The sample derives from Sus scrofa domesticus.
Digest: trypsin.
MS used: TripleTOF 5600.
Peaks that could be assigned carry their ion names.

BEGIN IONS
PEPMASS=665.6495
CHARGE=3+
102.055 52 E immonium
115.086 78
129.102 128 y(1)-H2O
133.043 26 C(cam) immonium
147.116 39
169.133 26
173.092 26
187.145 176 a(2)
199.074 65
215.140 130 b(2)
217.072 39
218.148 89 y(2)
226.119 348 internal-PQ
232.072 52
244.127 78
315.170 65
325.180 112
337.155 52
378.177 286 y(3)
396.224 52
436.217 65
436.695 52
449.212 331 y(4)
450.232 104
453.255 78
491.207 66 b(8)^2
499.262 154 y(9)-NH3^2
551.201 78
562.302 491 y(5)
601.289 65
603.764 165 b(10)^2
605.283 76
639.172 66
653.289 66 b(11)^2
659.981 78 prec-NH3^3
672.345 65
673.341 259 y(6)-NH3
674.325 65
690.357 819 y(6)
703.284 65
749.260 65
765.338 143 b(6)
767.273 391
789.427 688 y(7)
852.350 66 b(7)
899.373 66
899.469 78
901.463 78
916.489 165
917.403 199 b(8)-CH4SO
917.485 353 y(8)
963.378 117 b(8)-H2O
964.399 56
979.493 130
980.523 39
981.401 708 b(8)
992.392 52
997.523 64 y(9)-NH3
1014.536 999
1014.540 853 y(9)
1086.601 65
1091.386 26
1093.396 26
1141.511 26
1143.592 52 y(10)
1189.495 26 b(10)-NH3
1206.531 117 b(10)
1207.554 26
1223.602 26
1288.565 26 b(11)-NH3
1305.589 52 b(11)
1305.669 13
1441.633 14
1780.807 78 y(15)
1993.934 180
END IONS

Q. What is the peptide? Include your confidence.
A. TLKM(+15.99)DC(+57.02)SEPQVQLAC(+57.02)AK - 0.99

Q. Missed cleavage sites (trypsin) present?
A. The sequence shows 1: after K3.

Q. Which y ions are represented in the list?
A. y2, y3, y4, y5, y6, y7, y8, y9, y10 and y15.